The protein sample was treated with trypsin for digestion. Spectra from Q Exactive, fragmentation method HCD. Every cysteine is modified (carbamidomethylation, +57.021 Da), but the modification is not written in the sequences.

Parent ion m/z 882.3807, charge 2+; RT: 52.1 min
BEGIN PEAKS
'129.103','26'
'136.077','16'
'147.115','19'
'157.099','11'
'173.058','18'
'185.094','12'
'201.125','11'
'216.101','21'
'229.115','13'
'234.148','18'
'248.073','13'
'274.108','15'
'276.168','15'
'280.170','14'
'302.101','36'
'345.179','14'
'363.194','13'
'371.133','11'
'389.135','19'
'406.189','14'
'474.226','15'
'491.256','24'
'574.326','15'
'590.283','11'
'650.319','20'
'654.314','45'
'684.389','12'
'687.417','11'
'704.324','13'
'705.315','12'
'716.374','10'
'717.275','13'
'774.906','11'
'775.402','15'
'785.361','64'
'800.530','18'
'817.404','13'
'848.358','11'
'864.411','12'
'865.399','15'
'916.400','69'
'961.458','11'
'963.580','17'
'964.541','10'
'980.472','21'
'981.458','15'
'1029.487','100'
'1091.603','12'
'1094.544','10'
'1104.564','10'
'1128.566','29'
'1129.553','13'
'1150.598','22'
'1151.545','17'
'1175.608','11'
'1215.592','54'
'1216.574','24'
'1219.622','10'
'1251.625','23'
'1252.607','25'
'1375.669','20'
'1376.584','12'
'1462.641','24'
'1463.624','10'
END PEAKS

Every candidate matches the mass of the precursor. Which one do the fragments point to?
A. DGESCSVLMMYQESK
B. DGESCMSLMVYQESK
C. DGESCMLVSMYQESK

A, that is, DGESCSVLMMYQESK. Matched fragment ions of the b and y series: 14 for A, 10 for B and 11 for C.

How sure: 0.99
Marked peaks: y1 at 147.12, y2 at 234.15, y3 at 363.19, y4 at 491.26, y5 at 654.31, y6 at 785.36, y7 at 916.40, y8 at 1029.49, y9 at 1128.57, y10 at 1215.59, y12 at 1462.64, b2 at 173.06, b3 at 302.10, b4 at 389.14, b8 at 848.36, y1-H2O at 129.10, y3-H2O at 345.18, y4-NH3 at 474.23, a3 at 274.11, internal-SC at 248.07, imm(Y) at 136.08